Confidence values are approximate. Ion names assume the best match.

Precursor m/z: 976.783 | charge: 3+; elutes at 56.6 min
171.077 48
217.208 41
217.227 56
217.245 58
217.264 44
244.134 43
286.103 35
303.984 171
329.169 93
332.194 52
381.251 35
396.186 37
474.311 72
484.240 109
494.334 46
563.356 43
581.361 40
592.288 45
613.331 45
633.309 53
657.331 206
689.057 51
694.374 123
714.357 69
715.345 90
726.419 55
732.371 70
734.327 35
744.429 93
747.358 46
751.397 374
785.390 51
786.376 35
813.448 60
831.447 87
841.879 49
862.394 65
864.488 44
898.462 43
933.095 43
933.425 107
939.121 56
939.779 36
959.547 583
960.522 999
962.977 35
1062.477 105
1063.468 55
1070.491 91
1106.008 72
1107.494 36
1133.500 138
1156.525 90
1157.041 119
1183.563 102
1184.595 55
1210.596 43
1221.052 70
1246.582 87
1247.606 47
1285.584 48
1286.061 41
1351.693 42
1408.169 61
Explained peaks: y3 = 332.19, y7 = 747.36, y8 = 862.39, y9 = 933.43, y10 = 1062.48, y11 = 1133.50, y12 = 1246.58, y20 2+ = 1070.49, y21 2+ = 1106.01, y22 2+ = 1156.53, y23 2+ = 1221.05, y24 2+ = 1285.58
Assignment: LGSTEETATDVQTQAQLAEADSQEAGQK, carrying a sodium ion in place of a proton (+21.982 Da) at an undetermined site
How sure: 0.40
Neutral mass: 2927.327 Da

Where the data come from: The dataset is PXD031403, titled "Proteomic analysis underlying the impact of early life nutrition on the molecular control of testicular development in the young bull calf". Biological source: Bos taurus. The sample: material: testes parenchyma. The protein sample was treated with trypsin for digestion. The mass spectrometer used was Q Exactive, with HCD as the fragmentation method.